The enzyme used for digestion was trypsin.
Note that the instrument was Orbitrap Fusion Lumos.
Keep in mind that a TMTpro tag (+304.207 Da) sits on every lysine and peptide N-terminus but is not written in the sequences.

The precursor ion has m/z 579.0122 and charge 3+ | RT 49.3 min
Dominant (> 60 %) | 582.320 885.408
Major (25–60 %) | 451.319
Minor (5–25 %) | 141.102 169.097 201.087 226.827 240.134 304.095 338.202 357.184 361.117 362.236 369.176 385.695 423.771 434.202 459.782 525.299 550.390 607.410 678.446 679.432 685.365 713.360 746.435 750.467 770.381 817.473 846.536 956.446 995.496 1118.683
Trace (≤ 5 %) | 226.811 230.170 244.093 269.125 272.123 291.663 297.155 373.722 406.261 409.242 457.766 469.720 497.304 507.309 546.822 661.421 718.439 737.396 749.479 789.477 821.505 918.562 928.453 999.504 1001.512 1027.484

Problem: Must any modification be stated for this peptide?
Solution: The answer is no.

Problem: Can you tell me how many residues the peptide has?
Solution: A total of 12 residues.

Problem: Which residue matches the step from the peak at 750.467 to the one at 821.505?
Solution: The peaks are 71.038 apart, matching alanine (A) with residue mass 71.037.

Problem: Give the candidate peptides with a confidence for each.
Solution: TTAPAAPAAEVK
Match confidence: 0.99
Alternative assignments: none in contention

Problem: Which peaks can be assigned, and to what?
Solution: 451.319 = y1; 550.390 = y2; 679.432 = y3; 750.467 = y4; 821.505 = y5; 918.562 = y6; 459.782 = y6^2; 406.261 = b1; 507.309 = b2; 746.435 = b5; 817.473 = b6; 661.421 = y3-18; 718.439 = a5; 789.477 = a6; 240.134 = int. APA; 272.123 = int. AAE; 369.176 = int. PAAE

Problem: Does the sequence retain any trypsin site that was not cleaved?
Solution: Missed sites: 0.

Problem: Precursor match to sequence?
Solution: Calc. m/z 579.0130, error -1.4 ppm.